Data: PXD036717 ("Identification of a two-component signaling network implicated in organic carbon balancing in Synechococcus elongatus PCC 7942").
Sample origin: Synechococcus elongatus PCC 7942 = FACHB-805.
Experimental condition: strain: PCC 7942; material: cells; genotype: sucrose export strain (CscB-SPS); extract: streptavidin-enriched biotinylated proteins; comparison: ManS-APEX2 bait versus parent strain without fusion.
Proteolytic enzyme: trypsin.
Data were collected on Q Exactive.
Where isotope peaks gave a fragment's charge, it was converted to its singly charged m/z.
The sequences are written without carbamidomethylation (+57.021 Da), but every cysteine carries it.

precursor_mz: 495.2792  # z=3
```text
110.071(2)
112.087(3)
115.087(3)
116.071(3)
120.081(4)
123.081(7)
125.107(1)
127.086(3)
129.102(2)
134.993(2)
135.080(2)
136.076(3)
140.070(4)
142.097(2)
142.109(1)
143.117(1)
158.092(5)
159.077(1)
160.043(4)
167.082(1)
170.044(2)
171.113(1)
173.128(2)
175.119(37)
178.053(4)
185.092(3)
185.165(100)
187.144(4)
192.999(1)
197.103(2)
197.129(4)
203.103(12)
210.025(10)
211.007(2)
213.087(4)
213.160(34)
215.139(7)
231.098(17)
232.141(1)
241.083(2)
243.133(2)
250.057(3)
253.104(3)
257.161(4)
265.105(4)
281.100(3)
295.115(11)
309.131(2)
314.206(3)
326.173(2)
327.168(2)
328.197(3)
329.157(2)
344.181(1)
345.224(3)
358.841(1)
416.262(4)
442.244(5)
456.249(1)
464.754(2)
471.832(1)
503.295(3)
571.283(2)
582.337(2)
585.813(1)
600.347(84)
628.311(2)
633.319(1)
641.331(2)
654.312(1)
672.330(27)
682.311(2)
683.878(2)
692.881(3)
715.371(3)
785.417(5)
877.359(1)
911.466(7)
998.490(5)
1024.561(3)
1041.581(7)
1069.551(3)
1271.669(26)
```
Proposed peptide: VLTELGRDPSAAVR, probability 0.99
Modified residues: none
Molecular formula: C63H110N20O21
Calculated monoisotopic mass: 1482.8154 Da
Explained intensity: 73%
Cleavages seen: 11 of 13
Stretches of unproven order: G6-R7, A12-V13
Peaks accounted for: 112.09 imm(R-NH3), 143.12 internal LG-CO, 158.09 y1-NH3, 159.08 internal SA, 167.08 internal PS-H2O, 171.11 internal LG, 175.12 y1, 185.09 internal PS, 185.17 a2, 187.14 internal LT-CO, 197.13 internal LT-H2O, 203.10 internal TE-CO, 213.09 internal DP, 213.16 b2, 215.14 internal LT, 231.10 internal TE, 243.13 internal EL, 257.16 y2-NH3, 314.21 b3, 326.17 internal LTE-H2O, 327.17 internal PSAA, 328.20 y3-NH3, 329.16 internal GRD, 344.18 internal LTE, 345.22 y3, 416.26 y4, 442.24 internal LGRD, 464.75 y9++, 503.30 y5, 582.34 y6-H2O, 585.81 y11++, 600.35 y6, 683.88 y13-H2O++, 692.88 y13++, 715.37 y7, 911.47 y9-NH3, 1024.56 y10-NH3, 1041.58 y10, 1271.67 y12